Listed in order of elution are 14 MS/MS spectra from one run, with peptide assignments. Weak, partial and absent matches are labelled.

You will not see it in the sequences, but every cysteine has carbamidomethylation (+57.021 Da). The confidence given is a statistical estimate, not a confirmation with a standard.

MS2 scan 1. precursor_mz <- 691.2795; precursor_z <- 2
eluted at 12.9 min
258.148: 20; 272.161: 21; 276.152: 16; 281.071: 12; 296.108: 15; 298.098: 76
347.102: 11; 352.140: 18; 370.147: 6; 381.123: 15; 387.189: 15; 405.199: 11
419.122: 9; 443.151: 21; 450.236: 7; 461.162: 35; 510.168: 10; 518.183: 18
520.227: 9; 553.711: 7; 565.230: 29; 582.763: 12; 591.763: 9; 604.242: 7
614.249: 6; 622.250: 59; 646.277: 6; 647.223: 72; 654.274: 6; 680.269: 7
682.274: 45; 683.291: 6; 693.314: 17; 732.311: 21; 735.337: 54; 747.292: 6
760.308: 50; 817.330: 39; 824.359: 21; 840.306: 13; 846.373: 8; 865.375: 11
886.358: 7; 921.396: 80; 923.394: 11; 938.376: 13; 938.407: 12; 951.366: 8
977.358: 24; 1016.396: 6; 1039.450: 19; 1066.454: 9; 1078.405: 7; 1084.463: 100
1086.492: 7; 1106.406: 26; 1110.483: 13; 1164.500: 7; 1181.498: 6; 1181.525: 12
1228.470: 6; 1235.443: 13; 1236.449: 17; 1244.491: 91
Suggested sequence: not identified

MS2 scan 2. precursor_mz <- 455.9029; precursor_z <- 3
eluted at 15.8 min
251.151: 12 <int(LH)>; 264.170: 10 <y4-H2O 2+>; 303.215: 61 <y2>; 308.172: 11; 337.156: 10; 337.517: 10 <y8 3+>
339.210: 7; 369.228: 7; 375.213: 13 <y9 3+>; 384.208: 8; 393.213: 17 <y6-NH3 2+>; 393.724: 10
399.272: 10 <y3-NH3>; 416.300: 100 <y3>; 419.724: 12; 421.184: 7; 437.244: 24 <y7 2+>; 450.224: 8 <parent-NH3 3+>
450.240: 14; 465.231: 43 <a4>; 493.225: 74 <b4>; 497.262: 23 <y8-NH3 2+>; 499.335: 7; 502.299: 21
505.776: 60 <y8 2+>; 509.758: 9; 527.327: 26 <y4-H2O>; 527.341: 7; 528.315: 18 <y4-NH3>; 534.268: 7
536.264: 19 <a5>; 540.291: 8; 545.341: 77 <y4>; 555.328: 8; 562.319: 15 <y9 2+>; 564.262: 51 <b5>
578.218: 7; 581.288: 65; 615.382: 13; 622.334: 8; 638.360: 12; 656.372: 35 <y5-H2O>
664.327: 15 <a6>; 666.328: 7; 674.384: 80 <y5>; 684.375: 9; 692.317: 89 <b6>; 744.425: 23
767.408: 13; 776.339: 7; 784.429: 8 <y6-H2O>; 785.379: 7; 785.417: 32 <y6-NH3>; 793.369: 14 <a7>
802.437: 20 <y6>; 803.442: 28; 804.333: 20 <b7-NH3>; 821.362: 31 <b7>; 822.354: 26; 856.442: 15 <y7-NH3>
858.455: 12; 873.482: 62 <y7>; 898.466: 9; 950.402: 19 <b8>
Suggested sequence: (-18.01)-EMLHAQEEIKR (confidence 0.75)

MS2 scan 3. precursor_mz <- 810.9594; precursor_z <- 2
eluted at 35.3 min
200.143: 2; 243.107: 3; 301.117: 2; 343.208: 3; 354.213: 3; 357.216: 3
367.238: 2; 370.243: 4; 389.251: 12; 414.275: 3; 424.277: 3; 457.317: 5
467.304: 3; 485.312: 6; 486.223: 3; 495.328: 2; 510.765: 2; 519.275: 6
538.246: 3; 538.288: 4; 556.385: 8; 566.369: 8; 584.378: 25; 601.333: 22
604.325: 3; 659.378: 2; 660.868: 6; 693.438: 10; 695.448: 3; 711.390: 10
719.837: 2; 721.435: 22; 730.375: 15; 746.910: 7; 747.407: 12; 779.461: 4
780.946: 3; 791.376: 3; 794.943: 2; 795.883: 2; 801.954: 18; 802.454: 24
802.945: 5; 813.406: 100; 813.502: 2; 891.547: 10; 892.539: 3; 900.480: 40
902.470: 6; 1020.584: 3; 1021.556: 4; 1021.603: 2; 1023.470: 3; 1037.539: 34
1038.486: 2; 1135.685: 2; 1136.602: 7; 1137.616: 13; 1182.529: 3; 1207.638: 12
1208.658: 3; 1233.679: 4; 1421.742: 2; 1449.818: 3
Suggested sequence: unidentified

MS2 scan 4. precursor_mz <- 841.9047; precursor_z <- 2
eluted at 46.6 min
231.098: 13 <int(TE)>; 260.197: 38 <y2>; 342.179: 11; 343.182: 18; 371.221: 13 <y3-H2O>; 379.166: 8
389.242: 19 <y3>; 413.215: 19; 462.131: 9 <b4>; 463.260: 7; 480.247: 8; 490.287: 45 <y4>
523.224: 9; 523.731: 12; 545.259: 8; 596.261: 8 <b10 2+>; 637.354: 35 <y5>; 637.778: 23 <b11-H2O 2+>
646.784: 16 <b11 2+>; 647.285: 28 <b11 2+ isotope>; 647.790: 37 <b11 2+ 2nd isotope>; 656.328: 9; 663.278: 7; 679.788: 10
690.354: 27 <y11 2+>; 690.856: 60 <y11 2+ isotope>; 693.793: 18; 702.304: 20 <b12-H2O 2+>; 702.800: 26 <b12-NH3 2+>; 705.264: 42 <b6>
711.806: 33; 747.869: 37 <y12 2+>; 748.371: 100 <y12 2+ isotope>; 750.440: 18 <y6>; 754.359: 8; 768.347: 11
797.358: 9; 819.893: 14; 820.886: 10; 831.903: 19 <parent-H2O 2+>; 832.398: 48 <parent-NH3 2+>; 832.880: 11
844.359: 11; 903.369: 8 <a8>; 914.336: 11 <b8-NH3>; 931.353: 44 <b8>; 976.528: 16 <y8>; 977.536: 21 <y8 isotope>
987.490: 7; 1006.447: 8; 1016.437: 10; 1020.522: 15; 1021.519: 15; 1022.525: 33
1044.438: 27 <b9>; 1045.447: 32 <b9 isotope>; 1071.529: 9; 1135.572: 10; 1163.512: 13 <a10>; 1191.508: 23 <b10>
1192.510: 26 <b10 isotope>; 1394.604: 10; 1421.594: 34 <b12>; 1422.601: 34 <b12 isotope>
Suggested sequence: ADDCSRPEIFTELK at M+2 (confidence 0.99)

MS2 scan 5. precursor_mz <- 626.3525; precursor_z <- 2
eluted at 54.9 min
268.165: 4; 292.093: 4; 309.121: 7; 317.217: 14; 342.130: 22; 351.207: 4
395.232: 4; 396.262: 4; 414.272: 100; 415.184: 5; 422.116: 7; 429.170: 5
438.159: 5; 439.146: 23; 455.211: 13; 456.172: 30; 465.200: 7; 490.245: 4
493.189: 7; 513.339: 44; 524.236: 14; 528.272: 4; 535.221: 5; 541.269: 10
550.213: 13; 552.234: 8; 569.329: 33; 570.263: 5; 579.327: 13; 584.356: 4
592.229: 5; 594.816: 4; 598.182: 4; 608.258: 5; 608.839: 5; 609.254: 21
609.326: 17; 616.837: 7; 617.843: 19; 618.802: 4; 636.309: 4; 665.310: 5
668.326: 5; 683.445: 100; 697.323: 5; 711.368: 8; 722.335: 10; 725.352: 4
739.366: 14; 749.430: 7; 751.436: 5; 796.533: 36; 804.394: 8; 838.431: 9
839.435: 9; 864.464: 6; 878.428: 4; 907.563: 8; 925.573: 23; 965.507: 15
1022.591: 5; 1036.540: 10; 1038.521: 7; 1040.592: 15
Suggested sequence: no confident match

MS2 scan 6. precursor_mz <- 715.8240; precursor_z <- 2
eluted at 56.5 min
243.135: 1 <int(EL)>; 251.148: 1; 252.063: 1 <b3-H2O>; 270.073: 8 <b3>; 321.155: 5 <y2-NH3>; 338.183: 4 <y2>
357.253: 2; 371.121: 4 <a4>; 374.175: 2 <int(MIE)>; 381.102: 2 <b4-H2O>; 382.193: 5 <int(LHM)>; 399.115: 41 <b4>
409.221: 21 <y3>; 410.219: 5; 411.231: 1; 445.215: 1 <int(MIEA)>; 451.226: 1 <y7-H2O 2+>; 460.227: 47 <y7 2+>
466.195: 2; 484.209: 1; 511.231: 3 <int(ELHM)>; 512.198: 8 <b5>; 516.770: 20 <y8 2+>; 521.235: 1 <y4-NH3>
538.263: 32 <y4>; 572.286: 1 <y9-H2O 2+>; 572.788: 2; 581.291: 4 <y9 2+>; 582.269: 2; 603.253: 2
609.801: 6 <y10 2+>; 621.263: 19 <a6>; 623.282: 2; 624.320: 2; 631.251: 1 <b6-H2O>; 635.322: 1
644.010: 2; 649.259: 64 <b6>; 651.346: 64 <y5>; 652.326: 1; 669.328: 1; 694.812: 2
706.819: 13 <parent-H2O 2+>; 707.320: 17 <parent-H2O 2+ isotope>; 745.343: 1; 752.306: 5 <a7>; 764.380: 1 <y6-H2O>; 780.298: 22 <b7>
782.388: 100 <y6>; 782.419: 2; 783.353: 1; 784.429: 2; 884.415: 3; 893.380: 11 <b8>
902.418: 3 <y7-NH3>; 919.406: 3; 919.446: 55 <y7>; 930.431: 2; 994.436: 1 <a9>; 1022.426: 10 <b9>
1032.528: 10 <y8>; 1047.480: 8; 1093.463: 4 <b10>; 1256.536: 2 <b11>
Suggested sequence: DN(-17.03)GELHMIEAYR (confidence 0.75)

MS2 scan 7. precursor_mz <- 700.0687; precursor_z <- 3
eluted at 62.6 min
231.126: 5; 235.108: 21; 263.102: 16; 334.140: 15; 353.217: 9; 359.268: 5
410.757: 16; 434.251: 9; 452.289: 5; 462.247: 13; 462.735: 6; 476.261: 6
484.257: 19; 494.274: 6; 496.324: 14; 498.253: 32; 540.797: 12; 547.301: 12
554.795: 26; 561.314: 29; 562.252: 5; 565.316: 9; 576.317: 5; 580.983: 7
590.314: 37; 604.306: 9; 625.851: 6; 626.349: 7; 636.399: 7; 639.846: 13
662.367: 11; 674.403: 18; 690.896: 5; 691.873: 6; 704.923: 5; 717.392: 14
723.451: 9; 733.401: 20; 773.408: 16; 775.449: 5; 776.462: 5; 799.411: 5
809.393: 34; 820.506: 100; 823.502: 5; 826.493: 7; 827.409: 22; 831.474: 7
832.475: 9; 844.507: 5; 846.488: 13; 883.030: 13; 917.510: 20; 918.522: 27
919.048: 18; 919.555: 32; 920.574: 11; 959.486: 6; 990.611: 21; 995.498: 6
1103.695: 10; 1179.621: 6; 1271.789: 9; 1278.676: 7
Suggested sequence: no confident match

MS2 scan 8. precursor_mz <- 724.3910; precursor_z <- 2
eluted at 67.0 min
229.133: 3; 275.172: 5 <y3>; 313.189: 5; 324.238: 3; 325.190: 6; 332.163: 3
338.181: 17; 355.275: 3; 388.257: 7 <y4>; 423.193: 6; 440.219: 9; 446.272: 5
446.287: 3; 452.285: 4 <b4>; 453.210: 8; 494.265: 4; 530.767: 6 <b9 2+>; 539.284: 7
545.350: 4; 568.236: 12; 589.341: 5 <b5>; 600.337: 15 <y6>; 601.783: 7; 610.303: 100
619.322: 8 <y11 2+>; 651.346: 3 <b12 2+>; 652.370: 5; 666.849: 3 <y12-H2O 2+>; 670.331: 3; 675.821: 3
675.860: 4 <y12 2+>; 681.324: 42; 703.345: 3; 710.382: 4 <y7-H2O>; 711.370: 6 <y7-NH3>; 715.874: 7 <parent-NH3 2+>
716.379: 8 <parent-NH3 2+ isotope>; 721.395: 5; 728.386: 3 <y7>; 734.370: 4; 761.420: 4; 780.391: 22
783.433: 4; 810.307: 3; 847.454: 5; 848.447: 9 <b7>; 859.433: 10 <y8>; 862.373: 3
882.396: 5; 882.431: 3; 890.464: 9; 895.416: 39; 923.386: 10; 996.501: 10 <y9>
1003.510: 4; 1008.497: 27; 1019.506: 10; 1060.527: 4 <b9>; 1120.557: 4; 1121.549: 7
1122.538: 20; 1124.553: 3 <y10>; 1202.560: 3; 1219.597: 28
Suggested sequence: PLIQHMQPDLAGK (confidence 0.99)

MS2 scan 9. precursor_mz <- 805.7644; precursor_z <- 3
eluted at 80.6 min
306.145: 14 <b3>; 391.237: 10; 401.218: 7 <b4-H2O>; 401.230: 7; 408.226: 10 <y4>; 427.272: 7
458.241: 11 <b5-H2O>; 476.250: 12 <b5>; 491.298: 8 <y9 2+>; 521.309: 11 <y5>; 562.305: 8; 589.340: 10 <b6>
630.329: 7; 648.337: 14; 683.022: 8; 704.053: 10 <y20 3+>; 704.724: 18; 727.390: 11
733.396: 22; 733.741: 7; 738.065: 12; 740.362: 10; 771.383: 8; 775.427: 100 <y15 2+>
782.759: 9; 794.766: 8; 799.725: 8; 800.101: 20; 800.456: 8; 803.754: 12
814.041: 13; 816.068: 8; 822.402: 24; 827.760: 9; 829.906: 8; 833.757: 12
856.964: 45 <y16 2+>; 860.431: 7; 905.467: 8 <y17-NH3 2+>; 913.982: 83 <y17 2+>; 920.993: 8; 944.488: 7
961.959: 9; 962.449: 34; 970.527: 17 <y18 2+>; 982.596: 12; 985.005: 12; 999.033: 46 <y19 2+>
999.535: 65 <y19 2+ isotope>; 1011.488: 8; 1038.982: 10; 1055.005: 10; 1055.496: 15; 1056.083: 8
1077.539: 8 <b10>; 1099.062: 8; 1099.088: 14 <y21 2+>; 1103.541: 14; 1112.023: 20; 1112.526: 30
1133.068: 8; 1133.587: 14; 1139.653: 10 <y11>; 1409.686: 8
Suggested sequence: AFSLGINYPNQASAPHLILGGFK (confidence 0.99)

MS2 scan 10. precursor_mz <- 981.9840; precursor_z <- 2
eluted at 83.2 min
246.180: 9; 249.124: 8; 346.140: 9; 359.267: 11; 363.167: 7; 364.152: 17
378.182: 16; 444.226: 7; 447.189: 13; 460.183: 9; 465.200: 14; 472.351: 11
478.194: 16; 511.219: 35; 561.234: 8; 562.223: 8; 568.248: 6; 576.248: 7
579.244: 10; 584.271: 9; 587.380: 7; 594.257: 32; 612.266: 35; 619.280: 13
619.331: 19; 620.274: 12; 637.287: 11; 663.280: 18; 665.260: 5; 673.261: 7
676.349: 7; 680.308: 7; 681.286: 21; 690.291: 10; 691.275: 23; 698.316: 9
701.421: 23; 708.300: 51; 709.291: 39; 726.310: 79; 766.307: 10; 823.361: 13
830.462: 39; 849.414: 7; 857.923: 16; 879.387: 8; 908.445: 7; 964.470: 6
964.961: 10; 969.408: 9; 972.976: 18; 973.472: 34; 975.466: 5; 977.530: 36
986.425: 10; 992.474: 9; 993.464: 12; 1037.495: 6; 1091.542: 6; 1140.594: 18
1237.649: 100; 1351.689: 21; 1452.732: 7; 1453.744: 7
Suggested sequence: no reliable match

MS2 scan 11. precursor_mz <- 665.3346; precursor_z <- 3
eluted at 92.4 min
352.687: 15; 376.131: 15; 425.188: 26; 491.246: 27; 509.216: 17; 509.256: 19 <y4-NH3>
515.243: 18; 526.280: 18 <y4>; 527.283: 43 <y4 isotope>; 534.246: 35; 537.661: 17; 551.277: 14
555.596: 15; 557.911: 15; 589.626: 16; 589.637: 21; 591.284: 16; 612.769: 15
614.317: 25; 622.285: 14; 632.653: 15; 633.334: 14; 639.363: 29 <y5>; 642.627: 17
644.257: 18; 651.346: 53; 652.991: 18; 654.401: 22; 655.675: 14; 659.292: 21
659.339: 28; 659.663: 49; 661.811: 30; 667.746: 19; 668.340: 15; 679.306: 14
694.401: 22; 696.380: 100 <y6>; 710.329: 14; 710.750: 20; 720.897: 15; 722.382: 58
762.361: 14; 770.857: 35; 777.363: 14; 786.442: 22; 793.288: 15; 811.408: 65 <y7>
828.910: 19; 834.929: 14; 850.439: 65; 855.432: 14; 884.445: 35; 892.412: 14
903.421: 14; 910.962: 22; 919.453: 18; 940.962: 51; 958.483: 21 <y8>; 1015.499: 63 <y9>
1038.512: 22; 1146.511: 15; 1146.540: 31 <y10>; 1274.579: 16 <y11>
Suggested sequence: EVASLFAQMGFDGLFFGR at M+2 (confidence 0.90)

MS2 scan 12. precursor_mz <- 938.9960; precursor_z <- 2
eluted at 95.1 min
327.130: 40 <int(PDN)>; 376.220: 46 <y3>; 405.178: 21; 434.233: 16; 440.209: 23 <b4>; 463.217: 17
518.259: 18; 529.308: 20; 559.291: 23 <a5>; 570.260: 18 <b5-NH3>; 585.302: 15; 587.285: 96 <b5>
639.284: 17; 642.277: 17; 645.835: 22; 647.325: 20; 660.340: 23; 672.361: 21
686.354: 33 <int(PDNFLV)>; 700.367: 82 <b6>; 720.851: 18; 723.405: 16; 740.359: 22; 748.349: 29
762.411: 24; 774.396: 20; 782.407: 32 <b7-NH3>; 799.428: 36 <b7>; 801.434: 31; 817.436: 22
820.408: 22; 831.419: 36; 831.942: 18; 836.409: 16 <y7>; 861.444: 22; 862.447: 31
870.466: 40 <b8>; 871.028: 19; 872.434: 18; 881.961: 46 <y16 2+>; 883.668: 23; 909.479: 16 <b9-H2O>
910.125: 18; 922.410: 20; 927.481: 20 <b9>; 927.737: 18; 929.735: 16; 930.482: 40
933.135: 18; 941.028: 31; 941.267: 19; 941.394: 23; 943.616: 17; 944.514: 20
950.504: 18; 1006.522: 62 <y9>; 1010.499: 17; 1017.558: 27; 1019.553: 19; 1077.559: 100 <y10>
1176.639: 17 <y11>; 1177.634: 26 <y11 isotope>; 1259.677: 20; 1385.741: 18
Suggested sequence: LPDNFLVAGLSEMITQK at M+1 (confidence 0.99)

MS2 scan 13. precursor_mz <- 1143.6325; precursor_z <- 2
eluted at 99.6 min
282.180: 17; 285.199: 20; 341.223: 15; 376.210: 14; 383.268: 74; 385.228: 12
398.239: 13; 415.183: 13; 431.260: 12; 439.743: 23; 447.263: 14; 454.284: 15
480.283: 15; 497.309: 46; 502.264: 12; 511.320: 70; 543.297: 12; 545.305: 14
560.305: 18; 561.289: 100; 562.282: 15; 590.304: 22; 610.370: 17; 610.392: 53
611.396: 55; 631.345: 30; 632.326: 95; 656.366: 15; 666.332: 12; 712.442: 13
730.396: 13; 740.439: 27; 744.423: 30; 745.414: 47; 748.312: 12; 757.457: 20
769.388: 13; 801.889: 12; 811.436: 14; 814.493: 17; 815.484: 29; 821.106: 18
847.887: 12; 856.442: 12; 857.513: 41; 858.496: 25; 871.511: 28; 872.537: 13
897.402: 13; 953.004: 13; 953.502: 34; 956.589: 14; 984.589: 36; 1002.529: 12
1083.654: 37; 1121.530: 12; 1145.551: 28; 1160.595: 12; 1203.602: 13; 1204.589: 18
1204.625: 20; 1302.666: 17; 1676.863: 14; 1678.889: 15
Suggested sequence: unassigned

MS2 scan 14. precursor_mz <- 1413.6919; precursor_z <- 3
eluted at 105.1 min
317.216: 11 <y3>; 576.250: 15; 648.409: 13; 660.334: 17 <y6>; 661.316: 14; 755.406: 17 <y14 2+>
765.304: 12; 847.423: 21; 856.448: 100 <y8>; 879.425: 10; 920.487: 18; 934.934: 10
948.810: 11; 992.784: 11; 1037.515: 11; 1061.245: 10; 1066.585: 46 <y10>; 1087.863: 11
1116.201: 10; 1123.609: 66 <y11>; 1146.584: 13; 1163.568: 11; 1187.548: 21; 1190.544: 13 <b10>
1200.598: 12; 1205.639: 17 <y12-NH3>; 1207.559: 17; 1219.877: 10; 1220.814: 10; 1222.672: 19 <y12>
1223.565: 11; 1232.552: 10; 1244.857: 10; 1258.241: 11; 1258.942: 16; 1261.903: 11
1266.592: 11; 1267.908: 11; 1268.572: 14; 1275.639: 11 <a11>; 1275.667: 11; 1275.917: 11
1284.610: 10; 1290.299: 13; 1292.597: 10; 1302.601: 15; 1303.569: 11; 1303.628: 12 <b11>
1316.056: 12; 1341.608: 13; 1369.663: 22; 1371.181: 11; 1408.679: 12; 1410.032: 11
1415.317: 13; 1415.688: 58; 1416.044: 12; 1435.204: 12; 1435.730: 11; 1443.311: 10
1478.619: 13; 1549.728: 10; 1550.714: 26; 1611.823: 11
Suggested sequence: IVFNDWASQEIILYDEAEYAEVEWTVGPIPVNDNIGK at M+2 (confidence 0.90)

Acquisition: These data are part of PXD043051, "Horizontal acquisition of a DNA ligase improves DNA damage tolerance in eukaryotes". The biological source of the sample is Adineta vaga. Recorded for this sample: material: whole animal soluble protein extract. Peptides were generated by digestion with trypsin. Recorded on timsTOF Pro.